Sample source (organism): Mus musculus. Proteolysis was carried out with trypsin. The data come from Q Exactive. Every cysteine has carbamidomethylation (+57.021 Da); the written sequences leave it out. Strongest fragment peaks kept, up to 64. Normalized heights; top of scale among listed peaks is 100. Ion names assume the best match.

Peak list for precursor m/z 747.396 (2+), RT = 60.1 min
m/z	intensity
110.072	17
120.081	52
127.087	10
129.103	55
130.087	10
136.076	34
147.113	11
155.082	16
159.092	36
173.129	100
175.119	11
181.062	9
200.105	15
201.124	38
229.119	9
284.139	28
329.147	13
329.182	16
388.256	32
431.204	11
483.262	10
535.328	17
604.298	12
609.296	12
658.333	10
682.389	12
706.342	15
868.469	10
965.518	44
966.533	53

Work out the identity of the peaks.
120.081: imm. F | 129.103: y1-18 | 130.087: y1-17 | 147.113: y1 | 159.092: imm. W | 173.129: a2 | 200.105: internal QA | 201.124: b2 | 284.139: internal PW | 329.147: internal QAE | 329.182: b3 | 388.256: y4 | 431.204: internal PWF | 483.262: y8^2 | 535.328: y5 | 609.296: b6-17 | 682.389: y6 | 868.469: y7 | 965.518: y8

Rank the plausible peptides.
#1 SLQAEPWFFGAIK, probability 0.99

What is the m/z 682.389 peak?
m/z 682.389 is due to y6, that is, the last 6 residues (FFGAIK), charge 1+.